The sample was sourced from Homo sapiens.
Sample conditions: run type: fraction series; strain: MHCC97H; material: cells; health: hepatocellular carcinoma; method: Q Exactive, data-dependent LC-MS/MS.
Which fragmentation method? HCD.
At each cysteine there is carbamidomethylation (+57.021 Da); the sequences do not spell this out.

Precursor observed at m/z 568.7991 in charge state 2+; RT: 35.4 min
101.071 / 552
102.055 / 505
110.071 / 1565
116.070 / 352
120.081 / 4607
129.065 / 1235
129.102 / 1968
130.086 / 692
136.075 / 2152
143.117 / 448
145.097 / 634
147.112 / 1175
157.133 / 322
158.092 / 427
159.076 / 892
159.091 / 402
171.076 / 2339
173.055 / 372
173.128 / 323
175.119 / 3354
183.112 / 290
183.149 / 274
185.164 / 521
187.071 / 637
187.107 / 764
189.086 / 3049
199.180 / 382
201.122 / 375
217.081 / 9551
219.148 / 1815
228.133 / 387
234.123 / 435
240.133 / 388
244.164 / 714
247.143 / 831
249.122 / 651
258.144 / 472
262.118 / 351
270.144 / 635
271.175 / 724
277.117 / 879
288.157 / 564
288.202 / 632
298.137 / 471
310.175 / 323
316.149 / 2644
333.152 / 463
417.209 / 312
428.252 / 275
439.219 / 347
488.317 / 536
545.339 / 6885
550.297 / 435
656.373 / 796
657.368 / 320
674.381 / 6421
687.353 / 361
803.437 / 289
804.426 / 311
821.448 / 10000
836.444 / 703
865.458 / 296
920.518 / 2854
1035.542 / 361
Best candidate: TDVFEGSIIR
Confidence in the match: 99%
Competing matches: -
PTMs: none | Monoisotopic mass: 1135.5873 Da | Precursor error: -3.2 ppm | Explained intensity: 74% | Cleavages seen: 8 of 9 | Protein: Exosome RNA helicase MTR4 (MTREX, P42285) | Order not shown by the fragments: S7-I8
Interpreted peaks: y1 = 175.119, y2 = 288.202, y4 = 488.317, y5 = 545.339, y6 = 674.381, y7 = 821.448, y8 = 920.518, y9 = 1035.542, b2 = 217.081, b3 = 316.149, y1-NH3 = 158.092, y2-NH3 = 271.175, y6-H2O = 656.373, y7-H2O = 803.437, y7-NH3 = 804.426, b3-H2O = 298.137, a2 = 189.086, a3 = 288.157, internal-EG-CO = 159.076, internal-SI-CO = 173.128, internal-SI-H2O = 183.112, internal-EG = 187.071, internal-SI = 201.122, internal-VF-CO = 219.148, internal-GSI-H2O = 240.133, internal-VF = 247.143, internal-FE-CO = 249.122, internal-GSI = 258.144, internal-FE = 277.117, Imm-E = 102.055, Imm-F = 120.081